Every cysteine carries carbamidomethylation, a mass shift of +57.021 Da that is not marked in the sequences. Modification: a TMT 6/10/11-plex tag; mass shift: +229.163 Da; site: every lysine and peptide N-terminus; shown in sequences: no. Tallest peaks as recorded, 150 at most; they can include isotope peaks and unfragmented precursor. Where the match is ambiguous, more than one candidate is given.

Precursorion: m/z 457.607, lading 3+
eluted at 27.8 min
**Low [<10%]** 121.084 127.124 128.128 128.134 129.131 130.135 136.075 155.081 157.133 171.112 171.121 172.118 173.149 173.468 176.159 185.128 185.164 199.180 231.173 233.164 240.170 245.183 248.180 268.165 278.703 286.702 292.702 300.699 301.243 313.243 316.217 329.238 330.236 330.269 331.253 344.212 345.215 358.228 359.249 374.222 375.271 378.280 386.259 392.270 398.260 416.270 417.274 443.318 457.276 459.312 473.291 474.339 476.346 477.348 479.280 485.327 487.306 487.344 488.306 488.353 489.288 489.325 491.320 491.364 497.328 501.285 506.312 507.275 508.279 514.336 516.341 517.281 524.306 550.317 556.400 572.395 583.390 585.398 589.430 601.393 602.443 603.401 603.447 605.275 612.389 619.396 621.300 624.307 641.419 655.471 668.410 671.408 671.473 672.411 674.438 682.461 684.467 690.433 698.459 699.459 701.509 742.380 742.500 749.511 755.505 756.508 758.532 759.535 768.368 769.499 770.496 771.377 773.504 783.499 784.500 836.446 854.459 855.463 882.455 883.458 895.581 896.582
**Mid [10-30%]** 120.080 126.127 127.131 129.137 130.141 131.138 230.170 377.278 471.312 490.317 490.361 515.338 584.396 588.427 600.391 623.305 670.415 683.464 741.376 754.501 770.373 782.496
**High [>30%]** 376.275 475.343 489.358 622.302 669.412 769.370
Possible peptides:
- NYDFLIK - 0.99
Molecular formula: C60[13C]8H105N11[15N]2O16
Intensity explained: 57%
Backbone bonds with an ion: 6 of 6
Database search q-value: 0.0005
Neutral mass: 1369.799 Da
Ion assignments:
376.275  y1
622.302  b3
489.358  y2
769.370  b4
120.080  immonium F
623.305  b3 iso1
230.170  tag ion
377.278  y1 iso1
770.373  b4 iso1
490.361  y2 iso1
741.376  a4
130.141  reporter ion
129.137  reporter ion
127.131  reporter ion
126.127  reporter ion
131.138  reporter ion
507.275  b2
602.443  y3
127.124  reporter ion
882.455  b5
128.134  reporter ion
344.212  b1
128.128  reporter ion
129.131  reporter ion
742.380  a4 iso1
883.458  b5 iso1
854.459  a5
624.307  b3 iso2
479.280  a2
771.377  b4 iso2
508.279  b2 iso1
136.075  immonium Y
359.249  y1-NH3
603.447  y3 iso1
855.463  a5 iso1
121.084  immonium F iso1
491.364  y2 iso2
245.183  y2(2+)
378.280  y1 iso2
749.511  y4
605.275  b3-NH3
130.135  reporter ion
345.215  b1 iso1
231.173  tag ion iso1
316.217  a1

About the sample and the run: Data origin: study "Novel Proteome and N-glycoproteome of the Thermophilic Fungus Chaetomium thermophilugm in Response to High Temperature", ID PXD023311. Taxon: Thermochaetoides thermophila. The enzyme used for digestion was trypsin. The instrument in this experiment was Q Exactive Plus; ions were fragmented by HCD.